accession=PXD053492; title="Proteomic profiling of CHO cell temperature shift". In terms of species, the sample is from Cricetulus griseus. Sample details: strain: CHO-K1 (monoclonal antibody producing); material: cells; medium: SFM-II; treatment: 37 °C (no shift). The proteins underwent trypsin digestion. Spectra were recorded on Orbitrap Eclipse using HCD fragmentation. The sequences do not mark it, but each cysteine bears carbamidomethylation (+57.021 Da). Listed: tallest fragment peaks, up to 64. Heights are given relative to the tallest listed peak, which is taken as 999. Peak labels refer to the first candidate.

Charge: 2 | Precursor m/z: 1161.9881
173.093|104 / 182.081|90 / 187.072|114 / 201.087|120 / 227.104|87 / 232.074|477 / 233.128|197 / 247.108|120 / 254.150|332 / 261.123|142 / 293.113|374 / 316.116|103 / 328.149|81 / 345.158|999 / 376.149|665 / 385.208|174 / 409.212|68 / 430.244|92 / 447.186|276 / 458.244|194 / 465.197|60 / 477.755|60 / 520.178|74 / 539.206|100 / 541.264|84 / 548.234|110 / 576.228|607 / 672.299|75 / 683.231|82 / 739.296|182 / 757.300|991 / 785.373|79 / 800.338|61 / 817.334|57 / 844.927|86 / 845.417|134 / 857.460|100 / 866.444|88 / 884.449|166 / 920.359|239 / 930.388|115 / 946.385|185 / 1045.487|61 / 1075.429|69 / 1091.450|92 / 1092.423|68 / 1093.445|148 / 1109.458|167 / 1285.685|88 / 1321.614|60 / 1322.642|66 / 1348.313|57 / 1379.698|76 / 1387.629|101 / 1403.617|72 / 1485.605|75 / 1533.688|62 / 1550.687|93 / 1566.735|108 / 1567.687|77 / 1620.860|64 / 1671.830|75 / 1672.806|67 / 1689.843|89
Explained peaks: {"y1 +Y": 182.08, "y6": 757.30, "y7 +Y": 920.36, "b2 +AC": 232.07, "b3 +L": 345.16, "b4 +L": 458.24, "b7 +PET": 785.37, "b8 +V": 884.45, "b12": 1403.62, "y2-H2O": 293.11, "y6-H2O": 739.30, "b8-H2O": 866.44, "a4": 430.24, "internal DAE": 316.12, "internal PET": 328.15, "internal PYD": 376.15, "internal PYDA": 447.19, "internal PETVN": 541.26, "internal PYDAE": 576.23}
Leading candidate: ACLLPETVNM(+15.99)EEYPYDAEY 0.90
Modified residues: oxidation on M10
Theoretical neutral mass: 2321.9708 Da
Mass error: -3.9 ppm
Explained intensity: 56%
Cleavages seen: 8 of 18
From protein: Aldose reductase-related protein 2 (AKR1B8, O08782)
Location: 298-316
Protein's organism: Cricetulus griseus
Residues whose order the peaks leave open: A1-C2, P5-T7, N9-E12, P14-E18